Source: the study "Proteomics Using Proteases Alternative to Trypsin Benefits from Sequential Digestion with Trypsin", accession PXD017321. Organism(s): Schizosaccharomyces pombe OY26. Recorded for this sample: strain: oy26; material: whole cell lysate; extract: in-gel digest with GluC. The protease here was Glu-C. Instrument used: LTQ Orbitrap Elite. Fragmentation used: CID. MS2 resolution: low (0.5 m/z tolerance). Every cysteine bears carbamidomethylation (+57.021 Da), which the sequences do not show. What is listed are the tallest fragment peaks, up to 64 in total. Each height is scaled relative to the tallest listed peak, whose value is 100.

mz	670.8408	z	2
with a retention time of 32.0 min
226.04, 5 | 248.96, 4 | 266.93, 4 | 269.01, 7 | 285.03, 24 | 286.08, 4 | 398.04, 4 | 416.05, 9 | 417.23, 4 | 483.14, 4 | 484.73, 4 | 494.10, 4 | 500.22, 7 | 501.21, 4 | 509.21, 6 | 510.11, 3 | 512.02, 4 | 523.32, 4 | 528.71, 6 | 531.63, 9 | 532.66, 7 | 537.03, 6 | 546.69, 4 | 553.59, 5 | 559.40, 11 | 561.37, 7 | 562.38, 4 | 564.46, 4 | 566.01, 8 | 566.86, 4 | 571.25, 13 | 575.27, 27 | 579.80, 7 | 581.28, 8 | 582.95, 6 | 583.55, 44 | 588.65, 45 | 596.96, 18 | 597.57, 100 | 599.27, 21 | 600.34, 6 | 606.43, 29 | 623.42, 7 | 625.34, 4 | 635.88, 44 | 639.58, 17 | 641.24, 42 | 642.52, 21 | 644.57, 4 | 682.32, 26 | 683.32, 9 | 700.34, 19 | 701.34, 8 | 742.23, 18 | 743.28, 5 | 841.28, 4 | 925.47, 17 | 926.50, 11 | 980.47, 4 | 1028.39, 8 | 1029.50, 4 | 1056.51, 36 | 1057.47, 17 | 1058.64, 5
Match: RQSKVTPQMHE
Chance of being right: 0.99
Mods: none | Monoisotopic mass: 1339.6667 Da | Error: +0.3 ppm | Intensity explained: 46% | Bond coverage: 5 of 10 | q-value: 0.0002 | From protein: Probable 5-methyltetrahydropteroyltriglutamate--homocysteine methyltransferase (met26, Q9UT19) | Position in protein: 406-416 | Protein's organism: Schizosaccharomyces pombe | Neutral mass: 1339.667 Da | Residues whose order the peaks leave open: R1-K4, P7-Q8, M9-H10
Interpreted peaks: 285.03 [y2 or b2] | 398.04 [y3-H2O] | 416.05 [y3] | 483.14 [b4-NH3] | 500.22 [b4] | 571.25 [a5] | 581.28 [b5-H2O] | 597.57 [b10++] | 599.27 [b5] | 600.34 [b5 iso1] | 641.24 [y5] | 682.32 [b6-H2O] | 700.34 [b6] | 701.34 [b6 iso1] | 742.23 [y6] | 743.28 [y6 iso1] | 841.28 [y7] | 925.47 [b8] | 926.50 [b8 iso1] | 1056.51 [y9 or b9]